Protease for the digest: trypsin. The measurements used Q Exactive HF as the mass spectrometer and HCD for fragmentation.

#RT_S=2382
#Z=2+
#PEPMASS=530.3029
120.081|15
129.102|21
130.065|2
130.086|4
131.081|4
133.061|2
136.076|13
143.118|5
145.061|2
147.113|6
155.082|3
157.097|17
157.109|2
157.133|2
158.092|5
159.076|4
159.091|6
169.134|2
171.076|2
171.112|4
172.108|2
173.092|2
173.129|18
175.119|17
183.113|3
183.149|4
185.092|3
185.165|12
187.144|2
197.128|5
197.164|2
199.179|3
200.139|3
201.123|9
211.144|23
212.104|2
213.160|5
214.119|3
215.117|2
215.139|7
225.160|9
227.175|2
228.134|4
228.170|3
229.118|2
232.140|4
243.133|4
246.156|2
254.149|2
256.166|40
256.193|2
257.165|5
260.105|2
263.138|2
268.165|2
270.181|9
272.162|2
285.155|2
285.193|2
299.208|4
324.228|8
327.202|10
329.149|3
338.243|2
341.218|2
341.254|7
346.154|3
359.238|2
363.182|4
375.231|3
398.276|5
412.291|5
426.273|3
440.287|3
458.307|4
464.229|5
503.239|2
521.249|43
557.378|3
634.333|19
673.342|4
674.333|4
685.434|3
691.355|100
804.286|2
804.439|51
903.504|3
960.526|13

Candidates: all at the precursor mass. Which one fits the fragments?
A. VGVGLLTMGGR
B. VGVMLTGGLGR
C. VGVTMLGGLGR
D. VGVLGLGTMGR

VGVLGLGTMGR (D).

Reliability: 0.99
Assignments:
- a_2, 129.102
- GT-CO internal, 131.081
- LG-CO internal, 143.118
- b_2, 157.097
- y_1-H2O, 157.109
- y_1-NH3, 158.092
- GT internal, 159.076
- LG internal, 171.112
- y_1, 175.119
- VL-CO internal, 185.165
- VL internal, 213.160
- GLG internal, 228.134
- a_3, 228.170
- y_2, 232.140
- LGT-H2O internal, 254.149
- b_3, 256.166
- GVL internal, 270.181
- LGT internal, 272.162
- GVLG internal, 327.202
- LGLG internal, 341.218
- y_3-NH3, 346.154
- y_3, 363.182
- a_5, 398.276
- b_5, 426.273
- y_4, 464.229
- y_5-H2O, 503.239
- y_5, 521.249
- y_6, 634.333
- y_7-H2O, 673.342
- y_7-NH3, 674.333
- y_7, 691.355
- y_8, 804.439
- y_9, 903.504
- y_10, 960.526